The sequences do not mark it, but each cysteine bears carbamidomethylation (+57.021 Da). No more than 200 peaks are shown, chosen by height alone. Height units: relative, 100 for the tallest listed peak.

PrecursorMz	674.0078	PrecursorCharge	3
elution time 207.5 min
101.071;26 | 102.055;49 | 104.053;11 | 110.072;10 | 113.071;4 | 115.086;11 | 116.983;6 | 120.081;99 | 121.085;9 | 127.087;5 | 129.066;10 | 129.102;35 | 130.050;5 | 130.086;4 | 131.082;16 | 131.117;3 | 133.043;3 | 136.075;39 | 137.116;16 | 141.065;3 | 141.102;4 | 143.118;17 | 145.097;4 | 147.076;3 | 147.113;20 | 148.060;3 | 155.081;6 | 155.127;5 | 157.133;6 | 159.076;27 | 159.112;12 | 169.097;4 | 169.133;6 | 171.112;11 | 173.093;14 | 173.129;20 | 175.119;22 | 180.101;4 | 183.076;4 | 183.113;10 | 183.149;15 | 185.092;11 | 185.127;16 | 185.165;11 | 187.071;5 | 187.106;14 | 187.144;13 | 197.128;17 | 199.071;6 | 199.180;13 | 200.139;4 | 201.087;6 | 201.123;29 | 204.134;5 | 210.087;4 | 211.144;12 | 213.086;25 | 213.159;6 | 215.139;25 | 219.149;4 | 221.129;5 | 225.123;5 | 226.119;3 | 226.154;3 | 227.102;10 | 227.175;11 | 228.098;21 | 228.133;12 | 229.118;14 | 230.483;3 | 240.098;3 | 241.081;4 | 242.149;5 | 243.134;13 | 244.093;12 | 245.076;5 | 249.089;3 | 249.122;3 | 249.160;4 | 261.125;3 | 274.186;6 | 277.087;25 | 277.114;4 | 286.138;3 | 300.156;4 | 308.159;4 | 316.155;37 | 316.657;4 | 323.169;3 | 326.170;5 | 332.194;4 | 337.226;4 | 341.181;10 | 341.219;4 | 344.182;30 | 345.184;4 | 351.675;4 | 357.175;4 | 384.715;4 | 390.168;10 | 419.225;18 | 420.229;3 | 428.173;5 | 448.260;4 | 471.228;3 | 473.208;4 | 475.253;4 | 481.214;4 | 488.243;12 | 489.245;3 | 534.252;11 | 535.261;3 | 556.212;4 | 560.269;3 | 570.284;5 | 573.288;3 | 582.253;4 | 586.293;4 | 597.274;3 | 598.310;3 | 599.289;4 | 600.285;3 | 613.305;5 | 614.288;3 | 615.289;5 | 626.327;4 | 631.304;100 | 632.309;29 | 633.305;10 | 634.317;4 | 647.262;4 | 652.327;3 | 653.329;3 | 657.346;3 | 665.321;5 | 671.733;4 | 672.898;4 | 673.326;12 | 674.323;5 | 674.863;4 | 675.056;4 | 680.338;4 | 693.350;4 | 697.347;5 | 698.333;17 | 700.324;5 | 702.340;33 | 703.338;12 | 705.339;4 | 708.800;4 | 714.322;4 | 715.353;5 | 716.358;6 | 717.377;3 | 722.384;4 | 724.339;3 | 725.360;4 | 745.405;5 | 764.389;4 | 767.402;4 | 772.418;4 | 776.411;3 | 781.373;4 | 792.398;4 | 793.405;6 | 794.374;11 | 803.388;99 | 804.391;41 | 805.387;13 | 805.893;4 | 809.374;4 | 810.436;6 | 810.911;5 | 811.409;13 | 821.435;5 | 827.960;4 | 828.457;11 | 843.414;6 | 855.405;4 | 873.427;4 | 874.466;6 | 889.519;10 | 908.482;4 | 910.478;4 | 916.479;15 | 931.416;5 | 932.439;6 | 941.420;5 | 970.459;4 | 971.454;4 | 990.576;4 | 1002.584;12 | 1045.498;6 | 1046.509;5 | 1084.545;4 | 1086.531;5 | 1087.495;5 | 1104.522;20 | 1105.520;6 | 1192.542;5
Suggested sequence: GTSLENLIM(ox)EITAPDSQGK - very high, 99%
Formula: C84H142N22O33S
Bond coverage: 11 of 18
Observed mass: 2019.002 Da
Annotated peaks:
mz,ion
101.071,Imm-Q
102.055,Imm-E
104.053,Imm-M
129.102,y1-H2O
130.086,y1-NH3
131.082,a2
141.065,b2-H2O
147.113,y1
159.076,b2
187.106,y2-NH3
204.134,y2
228.098,b3-H2O
316.155,y6^2
316.657,y6^2 isotope
326.170,EIT-H2O internal
332.194,y3
341.181,b4-H2O
341.219,NLI internal
344.182,EIT internal
345.184,EIT internal isotope
351.675,y7^2
357.175,LEN internal
390.168,IM(ox)E internal
419.225,y4
420.229,y4 isotope
534.252,y5
631.304,y6
632.309,y6 isotope
697.347,b7-H2O
698.333,b7-NH3
702.340,y7
703.338,y7 isotope
803.388,y8
804.391,y8 isotope
810.436,b8-H2O
916.479,y9
1087.495,b10-NH3
1104.522,b10
1105.520,b10 isotope
1192.542,y11

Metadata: Species: Homo sapiens. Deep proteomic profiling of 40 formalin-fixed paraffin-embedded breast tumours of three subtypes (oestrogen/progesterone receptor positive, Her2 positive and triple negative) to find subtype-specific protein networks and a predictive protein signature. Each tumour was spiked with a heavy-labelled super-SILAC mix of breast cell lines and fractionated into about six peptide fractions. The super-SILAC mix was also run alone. Sample details: material: breast tumour tissue (FFPE) spiked with super-SILAC mix. For digestion, trypsin was used. The experiment used HCD for fragmentation.